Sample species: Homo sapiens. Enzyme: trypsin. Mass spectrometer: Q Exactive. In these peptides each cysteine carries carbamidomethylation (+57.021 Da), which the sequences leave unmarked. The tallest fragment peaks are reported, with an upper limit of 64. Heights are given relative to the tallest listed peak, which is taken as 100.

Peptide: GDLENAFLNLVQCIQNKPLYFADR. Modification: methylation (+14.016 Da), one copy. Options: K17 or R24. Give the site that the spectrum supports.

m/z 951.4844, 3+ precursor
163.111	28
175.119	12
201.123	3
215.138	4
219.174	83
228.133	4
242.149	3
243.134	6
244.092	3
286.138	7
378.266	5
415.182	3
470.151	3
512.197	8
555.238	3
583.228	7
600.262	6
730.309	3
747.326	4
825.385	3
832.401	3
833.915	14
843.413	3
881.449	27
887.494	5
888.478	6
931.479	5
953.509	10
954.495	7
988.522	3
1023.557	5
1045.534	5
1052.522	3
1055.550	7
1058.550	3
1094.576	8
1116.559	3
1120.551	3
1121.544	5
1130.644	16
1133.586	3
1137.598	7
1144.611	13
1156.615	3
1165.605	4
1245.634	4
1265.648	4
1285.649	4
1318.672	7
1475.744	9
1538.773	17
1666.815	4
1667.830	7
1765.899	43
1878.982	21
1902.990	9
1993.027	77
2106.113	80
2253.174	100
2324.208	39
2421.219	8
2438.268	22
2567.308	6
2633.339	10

The peptide is GDLENAFLNLVQCIQNK[+14.0157]PLYFADR, with the modification on K17. The modification must be on K17, not on R24, to fit y1 at 175.119 and y7 at 881.449.

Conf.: 90%
What each peak is:
2253.174	y18
2106.113	y17
1993.027	y16
1765.899	y14
2324.208	y19
881.449	y7
2438.268	y20
1878.982	y15
1538.773	y12
833.915	y13(2+)
175.119	y1
512.197	b5-17
2421.219	y20-17
1667.830	y13 13C
1137.598	y9
583.228	b6-17
286.138	b3
2567.308	y21
243.134	LE internal
600.262	b6
931.479	y15-17(2+)
1023.557	y8
1265.648	y10
228.133	LN internal
747.326	b7
1666.815	y13
215.138	LE-28 internal
415.182	b4
730.309	b7-17
242.149	IQ internal
244.092	EN internal